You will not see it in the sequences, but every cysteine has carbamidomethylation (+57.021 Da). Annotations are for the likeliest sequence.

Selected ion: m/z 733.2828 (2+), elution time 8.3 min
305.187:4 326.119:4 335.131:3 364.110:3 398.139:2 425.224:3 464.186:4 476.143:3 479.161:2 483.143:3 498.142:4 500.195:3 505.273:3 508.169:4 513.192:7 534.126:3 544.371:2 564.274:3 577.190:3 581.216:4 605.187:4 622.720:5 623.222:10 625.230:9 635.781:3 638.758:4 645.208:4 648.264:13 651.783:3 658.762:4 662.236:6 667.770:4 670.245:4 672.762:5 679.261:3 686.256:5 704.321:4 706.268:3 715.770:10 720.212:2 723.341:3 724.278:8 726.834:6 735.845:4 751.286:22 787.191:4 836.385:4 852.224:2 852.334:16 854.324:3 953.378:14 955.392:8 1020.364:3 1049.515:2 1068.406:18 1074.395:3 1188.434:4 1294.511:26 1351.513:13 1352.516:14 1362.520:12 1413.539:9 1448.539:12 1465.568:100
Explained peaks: y5 623.222 | y6 +Q 751.286 | y7 +T 852.334 | y8 +T 953.378 | y9 +D 1068.406 | y11 +PE 1294.511 | y12 +G 1351.513 | b5 513.192 | b11 1188.434 | y11-H2O(2+) 638.758 | prec-H2O(2+) 724.278 | prec 1465.568 | y12 13C 1352.516
Proposed sequence: NGPEDTTQDDDMK
Estimated probability: 0.99
Calculated monoisotopic mass: 1464.5675 Da
Precursor error: -11.2 ppm
Bond coverage: 8 of 12
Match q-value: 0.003
Observed mass: 1464.551 Da
Termini: one end was not made by the enzyme
Residues the ladder does not order: P3-E4, M12-K13

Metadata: Digestion enzyme: trypsin. MS/MS acquired on timsTOF Pro.